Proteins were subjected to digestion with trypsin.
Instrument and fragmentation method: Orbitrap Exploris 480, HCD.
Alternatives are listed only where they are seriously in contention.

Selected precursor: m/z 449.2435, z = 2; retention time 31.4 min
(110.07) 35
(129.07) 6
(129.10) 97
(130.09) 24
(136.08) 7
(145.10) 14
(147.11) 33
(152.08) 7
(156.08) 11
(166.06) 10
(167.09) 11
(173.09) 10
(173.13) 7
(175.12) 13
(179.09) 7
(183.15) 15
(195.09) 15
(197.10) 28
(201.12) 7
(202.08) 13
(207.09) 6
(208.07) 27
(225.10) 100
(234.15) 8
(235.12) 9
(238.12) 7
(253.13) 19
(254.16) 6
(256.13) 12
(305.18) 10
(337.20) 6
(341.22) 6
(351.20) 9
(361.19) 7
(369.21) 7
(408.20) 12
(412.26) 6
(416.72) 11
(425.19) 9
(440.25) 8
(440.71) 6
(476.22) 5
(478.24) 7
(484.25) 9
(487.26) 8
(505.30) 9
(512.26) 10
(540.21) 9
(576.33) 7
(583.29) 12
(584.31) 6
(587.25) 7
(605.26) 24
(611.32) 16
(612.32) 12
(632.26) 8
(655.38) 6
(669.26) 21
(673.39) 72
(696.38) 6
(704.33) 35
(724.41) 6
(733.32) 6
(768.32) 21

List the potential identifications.
SHPASLASK
Confidence: confident, 99%
Lower-ranked matches: -

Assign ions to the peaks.
110.07 H immonium
129.10 y1-H2O
130.09 y1-NH3
147.11 y1
197.10 a2
201.12 y4-NH3^2
207.09 b2-H2O
225.10 b2
234.15 y2
238.12 int. PAS-H2O
256.13 int. PAS
305.18 y3
337.20 y7^2
369.21 int. PASL
440.25 int. PASLA
505.30 y5
576.33 y6
655.38 y7-H2O
673.39 y7

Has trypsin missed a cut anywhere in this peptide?
No.